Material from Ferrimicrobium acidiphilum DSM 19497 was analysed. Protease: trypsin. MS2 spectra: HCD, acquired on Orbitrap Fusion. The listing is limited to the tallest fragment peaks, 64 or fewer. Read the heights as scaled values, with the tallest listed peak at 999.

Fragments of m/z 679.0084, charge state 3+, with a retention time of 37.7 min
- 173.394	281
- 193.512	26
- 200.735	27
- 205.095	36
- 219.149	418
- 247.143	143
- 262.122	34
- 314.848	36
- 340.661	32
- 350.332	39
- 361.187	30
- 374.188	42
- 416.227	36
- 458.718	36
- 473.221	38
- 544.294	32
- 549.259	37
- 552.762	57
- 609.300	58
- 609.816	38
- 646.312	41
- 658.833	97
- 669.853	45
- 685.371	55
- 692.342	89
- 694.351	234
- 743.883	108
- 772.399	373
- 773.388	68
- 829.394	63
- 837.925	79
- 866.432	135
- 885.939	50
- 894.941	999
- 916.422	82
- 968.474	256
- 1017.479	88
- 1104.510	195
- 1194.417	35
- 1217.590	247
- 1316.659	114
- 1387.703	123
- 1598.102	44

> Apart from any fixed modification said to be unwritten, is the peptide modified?
No, there is none to report.

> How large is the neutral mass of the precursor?
Mass (neutral) 2034.003 Da, computed as (m/z − 1.00728) × 3.

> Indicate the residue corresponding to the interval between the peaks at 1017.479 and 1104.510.
For a gap of 87.031, the match is serine (S), with residue mass 87.032.

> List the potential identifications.
VFGGMGVAVLSTSHGLMTDR [very strong, 99%]

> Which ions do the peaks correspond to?
692.342 = y(6), 829.394 = y(7), 916.422 = y(8), 458.718 = y(8)^2, 1017.479 = y(9), 1104.510 = y(10), 552.762 = y(10)^2, 1217.590 = y(11), 609.300 = y(11)^2, 1316.659 = y(12), 658.833 = y(12)^2, 1387.703 = y(13), 694.351 = y(13)^2, 743.883 = y(14)^2, 772.399 = y(15)^2, 837.925 = y(16)^2, 866.432 = y(17)^2, 894.941 = y(18)^2, 968.474 = y(19)^2, 247.143 = b(2), 361.187 = b(4), 549.259 = b(6), 885.939 = y(18)-18^2, 219.149 = a(2), 205.095 = internal FG

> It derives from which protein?
Small ribosomal subunit protein uS8 (rpsH, A0A0D8FX57), residues 101 to 120.

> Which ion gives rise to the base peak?
The peak at m/z 894.941 is y(18)^2: the last 18 residues (GGMGVAVLSTSHGLMTDR), charge 2+.